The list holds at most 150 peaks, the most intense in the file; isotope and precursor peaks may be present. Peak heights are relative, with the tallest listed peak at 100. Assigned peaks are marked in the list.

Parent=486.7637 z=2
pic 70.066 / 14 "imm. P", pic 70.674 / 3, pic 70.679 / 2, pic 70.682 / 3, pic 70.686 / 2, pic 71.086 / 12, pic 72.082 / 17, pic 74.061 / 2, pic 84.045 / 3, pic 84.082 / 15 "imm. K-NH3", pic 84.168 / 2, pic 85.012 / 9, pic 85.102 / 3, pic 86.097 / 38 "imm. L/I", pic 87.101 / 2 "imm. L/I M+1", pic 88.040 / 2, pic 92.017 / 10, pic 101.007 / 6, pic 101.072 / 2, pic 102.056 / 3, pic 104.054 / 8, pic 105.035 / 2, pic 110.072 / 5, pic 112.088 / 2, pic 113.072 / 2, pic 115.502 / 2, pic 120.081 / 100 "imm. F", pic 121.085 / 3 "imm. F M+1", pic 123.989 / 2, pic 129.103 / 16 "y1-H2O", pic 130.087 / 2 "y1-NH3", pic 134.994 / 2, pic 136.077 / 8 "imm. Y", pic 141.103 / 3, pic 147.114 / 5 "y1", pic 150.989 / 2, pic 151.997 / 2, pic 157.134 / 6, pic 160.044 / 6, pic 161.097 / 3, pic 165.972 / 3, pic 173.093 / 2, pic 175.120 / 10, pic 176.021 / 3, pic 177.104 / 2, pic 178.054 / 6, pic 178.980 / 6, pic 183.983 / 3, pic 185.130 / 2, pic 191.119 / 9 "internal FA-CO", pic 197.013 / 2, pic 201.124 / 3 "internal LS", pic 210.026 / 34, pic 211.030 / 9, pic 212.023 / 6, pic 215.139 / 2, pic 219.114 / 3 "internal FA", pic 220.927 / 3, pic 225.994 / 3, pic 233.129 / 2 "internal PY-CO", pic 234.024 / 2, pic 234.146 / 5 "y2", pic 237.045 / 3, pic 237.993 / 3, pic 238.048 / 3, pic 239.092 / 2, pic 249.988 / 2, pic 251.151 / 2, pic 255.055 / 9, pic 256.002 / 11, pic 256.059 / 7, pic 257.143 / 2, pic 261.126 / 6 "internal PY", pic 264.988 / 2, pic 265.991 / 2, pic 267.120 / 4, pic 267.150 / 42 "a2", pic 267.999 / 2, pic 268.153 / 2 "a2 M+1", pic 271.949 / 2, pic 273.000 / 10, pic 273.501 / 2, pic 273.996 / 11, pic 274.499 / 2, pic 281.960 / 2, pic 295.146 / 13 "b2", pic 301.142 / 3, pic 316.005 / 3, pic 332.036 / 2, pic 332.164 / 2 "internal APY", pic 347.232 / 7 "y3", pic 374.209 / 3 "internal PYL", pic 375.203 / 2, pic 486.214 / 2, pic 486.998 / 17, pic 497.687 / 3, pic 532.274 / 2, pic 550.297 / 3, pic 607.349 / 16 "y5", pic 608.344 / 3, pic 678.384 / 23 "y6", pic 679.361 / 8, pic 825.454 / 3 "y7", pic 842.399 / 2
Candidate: FFAPYLSK (99%)
PTMs: none
Formula: C50H69N9O11
Calculated mass: 971.5117 Da
Mass error: +1.2 ppm
Matched intensity: 49%
Precursor neutral mass: 971.513 Da
Residues whose order the peaks leave open: P4-Y5

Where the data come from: enzyme=trypsin. Instrument = Q Exactive.